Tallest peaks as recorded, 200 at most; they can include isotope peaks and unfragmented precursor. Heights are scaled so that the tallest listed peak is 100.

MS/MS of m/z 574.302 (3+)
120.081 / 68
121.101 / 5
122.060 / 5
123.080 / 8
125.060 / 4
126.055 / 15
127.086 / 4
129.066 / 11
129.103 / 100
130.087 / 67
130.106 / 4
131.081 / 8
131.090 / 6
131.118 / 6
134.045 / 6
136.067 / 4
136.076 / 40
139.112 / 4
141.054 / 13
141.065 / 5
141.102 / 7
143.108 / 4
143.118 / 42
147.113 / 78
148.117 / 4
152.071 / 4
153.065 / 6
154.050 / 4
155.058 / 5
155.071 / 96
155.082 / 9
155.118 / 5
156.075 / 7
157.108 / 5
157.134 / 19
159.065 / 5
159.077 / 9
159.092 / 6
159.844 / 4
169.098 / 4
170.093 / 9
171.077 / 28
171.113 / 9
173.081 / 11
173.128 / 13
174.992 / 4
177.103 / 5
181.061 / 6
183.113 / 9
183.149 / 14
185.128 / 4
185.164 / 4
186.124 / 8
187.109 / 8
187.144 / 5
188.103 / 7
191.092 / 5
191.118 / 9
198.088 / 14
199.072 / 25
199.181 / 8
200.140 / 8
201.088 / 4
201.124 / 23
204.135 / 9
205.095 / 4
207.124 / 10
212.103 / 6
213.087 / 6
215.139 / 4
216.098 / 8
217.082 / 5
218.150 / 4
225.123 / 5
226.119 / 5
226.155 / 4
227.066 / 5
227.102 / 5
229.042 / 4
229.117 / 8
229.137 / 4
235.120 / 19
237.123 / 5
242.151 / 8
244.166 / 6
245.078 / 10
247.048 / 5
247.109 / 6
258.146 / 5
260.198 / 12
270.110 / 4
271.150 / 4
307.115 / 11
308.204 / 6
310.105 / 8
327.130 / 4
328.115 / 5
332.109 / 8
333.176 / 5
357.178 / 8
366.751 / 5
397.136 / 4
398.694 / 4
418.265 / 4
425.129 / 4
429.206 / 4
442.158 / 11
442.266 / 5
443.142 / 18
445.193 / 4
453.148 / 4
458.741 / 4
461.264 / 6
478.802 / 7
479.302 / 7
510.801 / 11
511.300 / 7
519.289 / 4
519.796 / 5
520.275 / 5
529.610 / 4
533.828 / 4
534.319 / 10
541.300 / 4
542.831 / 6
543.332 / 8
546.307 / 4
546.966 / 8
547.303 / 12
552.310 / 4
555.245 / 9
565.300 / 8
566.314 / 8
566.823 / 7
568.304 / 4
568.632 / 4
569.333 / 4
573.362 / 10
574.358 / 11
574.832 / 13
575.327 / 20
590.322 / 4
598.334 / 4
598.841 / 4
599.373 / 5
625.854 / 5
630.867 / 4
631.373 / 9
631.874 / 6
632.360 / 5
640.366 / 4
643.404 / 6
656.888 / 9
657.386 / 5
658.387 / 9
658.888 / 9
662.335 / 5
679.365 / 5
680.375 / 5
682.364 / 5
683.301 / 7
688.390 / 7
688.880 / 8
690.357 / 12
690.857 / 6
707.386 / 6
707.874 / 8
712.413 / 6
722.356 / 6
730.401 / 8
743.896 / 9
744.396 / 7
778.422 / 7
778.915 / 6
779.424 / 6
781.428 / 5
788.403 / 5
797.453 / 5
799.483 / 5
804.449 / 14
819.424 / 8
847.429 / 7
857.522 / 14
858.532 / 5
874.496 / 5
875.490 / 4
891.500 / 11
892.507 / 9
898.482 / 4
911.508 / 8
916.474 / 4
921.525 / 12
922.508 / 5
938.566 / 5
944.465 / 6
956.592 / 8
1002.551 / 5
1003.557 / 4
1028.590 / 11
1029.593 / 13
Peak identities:
- y1 +K, 147.11
- y2 +I, 260.20
- y4 +AS, 418.27
- y5 +M[Oxidation], 565.30
- y8 +SLR, 921.53
- y8²⁺, 461.26
- y9²⁺ +V, 510.80
- y11²⁺ +LQ, 631.37
- y12²⁺ +D, 688.88
- b2 +QS, 216.10
- y1-H2O, 129.10
- y1-NH3, 130.09
- y4-NH3²⁺, 201.12
- y8-CH4SO, 857.52
- y9-CH4SO, 956.59
- y9-CH4SO²⁺, 478.80
- y10-NH3²⁺, 566.31
- y11-CH4SO²⁺, 599.37
- y12-CH4SO²⁺, 656.89
- y12-NH3²⁺, 680.38
- y14-NH3²⁺, 788.40
- b2-H2O, 198.09
- b2-NH3, 199.07
- b3-H2O, 327.13
- b3-NH3, 328.12
- b4-H2O, 442.16
- b4-NH3, 443.14
- b5-H2O, 555.25
- b6-H2O, 683.30
- b13-H2O²⁺, 722.36
- a2, 188.10
- p-H2O³⁺, 568.30
- int SED, 332.11
- int DLQ, 357.18
- int SEDL, 445.19
- y1-H2O 13C, 130.11
- y1-NH3 13C, 131.09
- y1 13C, 148.12
- y9-CH4SO²⁺ 13C, 479.30
- y9²⁺ 13C, 511.30
- y11²⁺ 13C, 631.87
- y12-CH4SO²⁺ 13C, 657.39
- y8-CH4SO 13C, 858.53
Shortlist:
- QSEDLQVSLRM[Oxidation]ASIK (confidence 0.99)
Intensity explained: 31%
Cleavages seen: 9 of 14
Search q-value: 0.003
Protein match: Periplasmic heavy metal sensor (NITMOv2_3763, A0A0K2GH25)
Residues: 127-141
Protein's organism: Nitrospira moscoviensis
Residues whose order the peaks leave open: Q1-S2, L5-Q6, S8-R10, A12-S13

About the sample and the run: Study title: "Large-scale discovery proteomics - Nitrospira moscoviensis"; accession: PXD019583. In terms of species, the sample is from Nitrospira moscoviensis. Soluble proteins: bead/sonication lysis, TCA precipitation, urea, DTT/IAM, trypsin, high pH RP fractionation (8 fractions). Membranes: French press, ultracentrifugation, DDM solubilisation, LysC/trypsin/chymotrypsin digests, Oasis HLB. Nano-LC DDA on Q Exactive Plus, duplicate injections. Sample conditions: strain: M-1; genome: NZ_CP011801.1; material: cells; medium: NOB mineral salts medium with nitrite; setting: membrane bioreactor, steady state; extract: membrane protein fraction (DDM solubilised). Enzymatic digestion was performed using trypsin.